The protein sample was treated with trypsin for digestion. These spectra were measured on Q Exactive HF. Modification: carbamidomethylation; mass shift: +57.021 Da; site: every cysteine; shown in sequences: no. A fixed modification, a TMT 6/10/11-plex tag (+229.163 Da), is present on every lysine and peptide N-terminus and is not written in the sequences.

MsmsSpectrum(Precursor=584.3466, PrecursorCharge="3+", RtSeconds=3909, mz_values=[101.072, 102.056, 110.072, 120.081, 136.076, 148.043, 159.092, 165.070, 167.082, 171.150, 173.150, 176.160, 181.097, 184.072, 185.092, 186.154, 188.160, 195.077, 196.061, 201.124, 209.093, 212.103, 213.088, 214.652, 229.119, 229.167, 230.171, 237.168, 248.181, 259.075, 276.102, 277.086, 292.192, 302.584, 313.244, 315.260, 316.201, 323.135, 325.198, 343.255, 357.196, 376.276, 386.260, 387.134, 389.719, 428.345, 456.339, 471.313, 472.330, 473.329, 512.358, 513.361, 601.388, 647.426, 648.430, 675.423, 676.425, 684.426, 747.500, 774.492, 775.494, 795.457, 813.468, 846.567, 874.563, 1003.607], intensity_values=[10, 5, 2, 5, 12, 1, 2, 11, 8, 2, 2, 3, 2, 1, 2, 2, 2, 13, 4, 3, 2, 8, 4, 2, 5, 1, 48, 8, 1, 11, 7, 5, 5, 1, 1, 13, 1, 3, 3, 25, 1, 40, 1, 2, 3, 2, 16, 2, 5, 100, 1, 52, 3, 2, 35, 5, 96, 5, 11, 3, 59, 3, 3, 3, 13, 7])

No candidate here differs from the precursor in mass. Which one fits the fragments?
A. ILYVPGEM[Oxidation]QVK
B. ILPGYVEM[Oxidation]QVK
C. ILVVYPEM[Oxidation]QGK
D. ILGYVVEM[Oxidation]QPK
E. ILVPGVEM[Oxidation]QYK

ILGYVVEM[Oxidation]QPK, listed as D.

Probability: 99%
Explained peaks:
y2+	473.329
b4+	676.425
b5+	775.494
b3+	513.361
cleaved tag	230.171
y1+	376.276
a4+	648.430
b1+	343.255
b2+	456.339
a1+	315.260
b6+	874.563
immonium Y	136.076
a5+	747.500
int. EM[Oxidation]-H2O	259.075
immonium Q	101.072
y2++	237.168
b7+	1003.607
int. M[Oxidation]Q	276.102
y4-CH4SO+	684.426
immonium E	102.056
int. VE	229.119
int. EM[Oxidation]	277.086
y3+	601.388
int. VE-CO	201.124
y5-CH4SO+	813.468
a6+	846.567
a2+	428.345